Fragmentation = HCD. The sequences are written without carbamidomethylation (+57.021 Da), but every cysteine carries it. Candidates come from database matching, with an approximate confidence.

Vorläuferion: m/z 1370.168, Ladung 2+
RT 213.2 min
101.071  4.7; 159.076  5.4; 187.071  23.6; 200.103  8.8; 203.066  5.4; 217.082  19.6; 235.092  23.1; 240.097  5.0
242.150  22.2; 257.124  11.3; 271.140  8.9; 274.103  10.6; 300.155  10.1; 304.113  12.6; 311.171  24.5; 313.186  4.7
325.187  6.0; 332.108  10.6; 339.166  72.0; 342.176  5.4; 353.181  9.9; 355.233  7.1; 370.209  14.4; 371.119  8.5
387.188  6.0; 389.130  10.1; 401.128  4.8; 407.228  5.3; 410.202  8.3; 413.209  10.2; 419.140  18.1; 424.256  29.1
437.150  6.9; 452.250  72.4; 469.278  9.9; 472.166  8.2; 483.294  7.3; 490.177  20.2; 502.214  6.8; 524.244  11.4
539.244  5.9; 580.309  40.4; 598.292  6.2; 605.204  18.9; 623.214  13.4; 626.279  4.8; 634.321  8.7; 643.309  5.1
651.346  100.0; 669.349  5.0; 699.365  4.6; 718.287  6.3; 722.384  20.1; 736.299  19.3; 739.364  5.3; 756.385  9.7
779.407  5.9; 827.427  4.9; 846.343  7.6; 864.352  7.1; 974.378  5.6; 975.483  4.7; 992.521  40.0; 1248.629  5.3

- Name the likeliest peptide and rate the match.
  (pyro)-QNLLQAAGNVGQASGELLQQIGESDTD
Est. probability: 99%

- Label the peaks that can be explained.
  imm Q 101.071 | internal AS 159.076 | internal GE 187.071 | internal QA 200.103 | internal SD 203.066 | y2-H2O 217.082 | y2 235.092 | internal LQ 242.150 | internal QQ 257.124 | internal QAA 271.140 | internal SGE 274.103 | internal GEL 300.155 | internal SDT 304.113 | a3 311.171 | internal LQA 313.186 | y3-H2O 332.108 | b3 339.166 | internal AGNV 342.176 | internal LLQ 355.233 | internal LQQ 370.209 | internal SGEL 387.188 | internal GESD 389.130 | y4-H2O 419.140 | a4 424.256 | y4 437.150 | b4 452.250 | internal NLLQ 469.278 | internal LLQQ 483.294 | b5 580.309 | y6-H2O 605.204 | y6 623.214 | b6-NH3 634.321 | b6 651.346 | y7-H2O 718.287 | b7 722.384 | y7 736.299 | b8 779.407 | y8-H2O 846.343 | y8 864.352 | b10-NH3 975.483 | b10 992.521 | b13 1248.629

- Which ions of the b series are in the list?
  b3, b4, b5, b6, b7, b8, b10 and b13.

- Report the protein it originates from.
  Talin-1 (TLN1, Q9Y490), residues 635 to 661.

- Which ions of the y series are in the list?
  y2, y4, y6, y7 and y8.

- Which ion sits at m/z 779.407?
  m/z 779.407: b8, the first 8 residues (QNLLQAAG), charge 1+.